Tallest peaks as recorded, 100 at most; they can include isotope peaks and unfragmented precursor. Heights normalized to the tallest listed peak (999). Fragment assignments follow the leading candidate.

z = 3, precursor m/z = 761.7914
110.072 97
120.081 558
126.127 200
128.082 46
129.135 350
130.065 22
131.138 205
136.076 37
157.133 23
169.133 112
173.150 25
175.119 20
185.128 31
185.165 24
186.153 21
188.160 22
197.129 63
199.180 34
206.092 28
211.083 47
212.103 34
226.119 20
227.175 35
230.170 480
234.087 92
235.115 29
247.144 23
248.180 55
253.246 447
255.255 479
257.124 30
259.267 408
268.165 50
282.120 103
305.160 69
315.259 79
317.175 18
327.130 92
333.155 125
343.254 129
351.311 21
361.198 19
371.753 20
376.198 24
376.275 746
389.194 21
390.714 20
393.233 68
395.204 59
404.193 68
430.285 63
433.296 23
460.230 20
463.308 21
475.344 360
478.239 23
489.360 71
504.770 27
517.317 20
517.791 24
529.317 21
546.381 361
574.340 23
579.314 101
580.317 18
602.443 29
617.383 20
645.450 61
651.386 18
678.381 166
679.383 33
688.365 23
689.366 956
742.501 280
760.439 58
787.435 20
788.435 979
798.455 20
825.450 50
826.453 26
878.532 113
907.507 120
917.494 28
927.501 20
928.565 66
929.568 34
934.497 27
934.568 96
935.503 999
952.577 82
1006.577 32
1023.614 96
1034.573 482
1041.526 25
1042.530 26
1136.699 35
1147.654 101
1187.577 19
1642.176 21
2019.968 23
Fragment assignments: H immonium at 110.072 | F immonium at 120.081 | reporter ion at 126.127 | reporter ion at 129.135 | reporter ion at 131.138 | int. LA-CO at 157.133 | int. PV-CO at 169.133 | int. LA at 185.128 | int. PV at 197.129 | int. IL-CO at 199.180 | int. GH(ox) at 211.083 | int. IL at 227.175 | tag ion at 230.170 | int. VF at 247.144 | int. PVA at 268.165 | int. AGH(ox) at 282.120 | a1 at 315.259 | b1 at 343.254 | y5^2 at 371.753 | y1 at 376.275 | int. LAGH(ox) at 395.204 | b2 at 430.285 | y2 at 475.344 | b3 at 517.317 | y3 at 546.381 | b4 at 574.340 | y4 at 645.450 | b5 at 689.366 | y5 at 742.501 | a6 at 760.439 | b6 at 788.435 | y6-NH3 at 878.532 | a7 at 907.507 | b7-H2O at 917.494 | b7 at 935.503 | y7 at 952.577 | a8 at 1006.577 | y8 at 1023.614 | b8 at 1034.573 | y9 at 1136.699 | b9 at 1147.654
Candidate: (tmt)-LSSGDVFVILAGH(ox)PVAVK(tmt) (75%)

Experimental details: Sample origin: Lathyrus oleraceus subsp. oleraceus. Sample details: material: seed protein isolate. The peptides result from digestion with trypsin. Acquisition instrument: Q Exactive.